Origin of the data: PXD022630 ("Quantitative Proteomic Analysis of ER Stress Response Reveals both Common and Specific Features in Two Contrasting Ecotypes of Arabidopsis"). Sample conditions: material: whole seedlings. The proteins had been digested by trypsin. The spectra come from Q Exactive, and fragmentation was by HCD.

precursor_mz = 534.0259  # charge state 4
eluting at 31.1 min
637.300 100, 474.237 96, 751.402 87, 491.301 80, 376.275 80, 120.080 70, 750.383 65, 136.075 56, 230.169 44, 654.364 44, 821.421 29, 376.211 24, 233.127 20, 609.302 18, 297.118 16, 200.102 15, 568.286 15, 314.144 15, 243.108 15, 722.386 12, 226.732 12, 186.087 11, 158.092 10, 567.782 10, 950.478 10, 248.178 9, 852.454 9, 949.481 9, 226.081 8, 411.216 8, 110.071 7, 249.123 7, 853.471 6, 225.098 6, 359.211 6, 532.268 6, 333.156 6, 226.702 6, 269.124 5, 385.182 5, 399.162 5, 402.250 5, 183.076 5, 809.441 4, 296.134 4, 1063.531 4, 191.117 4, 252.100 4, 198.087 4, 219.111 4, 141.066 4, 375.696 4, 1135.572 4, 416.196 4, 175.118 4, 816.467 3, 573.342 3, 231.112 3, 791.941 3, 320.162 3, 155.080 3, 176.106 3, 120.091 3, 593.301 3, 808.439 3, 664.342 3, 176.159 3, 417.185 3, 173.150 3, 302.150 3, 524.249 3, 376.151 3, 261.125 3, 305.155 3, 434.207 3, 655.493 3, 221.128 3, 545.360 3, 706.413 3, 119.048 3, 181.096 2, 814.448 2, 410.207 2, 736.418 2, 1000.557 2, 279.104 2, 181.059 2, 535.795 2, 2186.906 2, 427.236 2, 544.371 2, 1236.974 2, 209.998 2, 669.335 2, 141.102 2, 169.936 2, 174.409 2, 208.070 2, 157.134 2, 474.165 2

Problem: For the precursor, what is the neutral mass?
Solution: 2132.074 Da, i.e. (m/z − 1.00728) × 4.

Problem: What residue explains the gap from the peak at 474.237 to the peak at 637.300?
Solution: The gap amounts to 163.063; the matching residue is tyrosine (Y) at residue mass 163.063.

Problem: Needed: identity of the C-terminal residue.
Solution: Residue: lysine (K).

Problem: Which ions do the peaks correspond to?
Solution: b3 (637.300), b2 (474.237), y2 (491.301), y1 (376.275), imm. F (120.080), b4 (750.383), imm. Y (136.075), whole tag (230.169), y3 (654.364), b5 (821.421), y4^2+ (376.211), PY-CO internal (233.127), a3 (609.302), AQ internal (200.102), AQN internal (314.144), QN internal (243.108), a4 (722.386), NA internal (186.087), NA-CO internal (158.092), b6 13C (950.478), y5 (852.454), b6 (949.481), FT internal (249.123), y5 13C (853.471), b1 (359.211), NAF internal (333.156), AQNA internal (385.182), b7 (1063.531), AF-CO internal (191.117), AF internal (219.111), FT-H2O internal (231.112), AFT internal (320.162), AFT-H2O internal (302.150), PYD internal (376.151), PY internal (261.125), NAFT internal (434.207), FT-CO internal (221.128)

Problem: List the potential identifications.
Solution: [TMT6plex]-EDYLAQNAFTPYDK[TMT6plex]
Confidence: 99%

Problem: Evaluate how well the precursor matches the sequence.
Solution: Using the theoretical m/z of 534.0281, one obtains an error of -4.1 ppm.

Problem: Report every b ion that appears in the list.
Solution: b1, b2, b3, b4, b5, b6 and b7.

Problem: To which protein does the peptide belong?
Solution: V-type proton ATPase catalytic subunit A (VHA-A, O23654), residues 520 to 533; number of other genes with the same peptide: 1.